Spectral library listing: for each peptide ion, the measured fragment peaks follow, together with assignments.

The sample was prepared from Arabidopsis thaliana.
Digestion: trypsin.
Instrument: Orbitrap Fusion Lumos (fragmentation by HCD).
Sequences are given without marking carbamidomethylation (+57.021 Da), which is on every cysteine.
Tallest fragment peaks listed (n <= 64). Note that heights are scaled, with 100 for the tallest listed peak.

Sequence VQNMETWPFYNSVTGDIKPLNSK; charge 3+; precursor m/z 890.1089
(159.092 43.7) [Imm-W] (175.119 14.6) (178.347 11.1) (211.108 9.9) [b2-NH3] (217.135 8.2)
(228.135 25.6) [b2] (243.110 10.6) (245.129 12.6) (246.092 8.0) (246.157 9.3)
(272.125 17.4) (274.119 7.3) (278.115 5.0) (298.120 6.2) (302.115 6.2)
(315.146 14.0) (342.179 17.6) [b3] (345.226 6.6) (348.190 9.0) [y3] (375.135 7.5) [int NME]
(408.195 5.8) [int PFY] (430.210 18.0) (454.303 7.7) (457.214 6.4) (458.205 9.0)
(475.232 6.5) (476.184 5.1) [int NMET] (476.267 13.4) (487.196 4.9) (522.236 6.9) [int PFYN]
(558.327 45.3) [y5] (569.235 5.6) (586.264 13.2) (591.260 5.1) (655.290 4.9)
(683.283 11.7) (685.326 7.1) (686.423 10.3) [y6] (700.307 5.6) (702.363 100.0)
(759.385 11.7) (799.508 14.4) [y7] (803.411 72.4) (846.352 7.6) (863.378 8.0)
(873.455 8.1) (881.446 7.0) (881.948 8.5) [y16-NH3^2] (916.496 81.0) (971.551 9.0) [y9]
(981.441 5.2) (983.509 7.4) [y17^2] (1032.502 9.2) (1072.602 22.0) [y10] (1079.558 46.0)
(1171.660 5.2) [y11] (1176.576 7.3) (1193.601 71.3) (1258.694 7.4) [y12] (1304.638 13.3)
(1321.660 26.6) (1372.743 9.6) [y13] (1535.805 6.8) [y14] (1779.924 11.5) [y16]
Conf.: very strong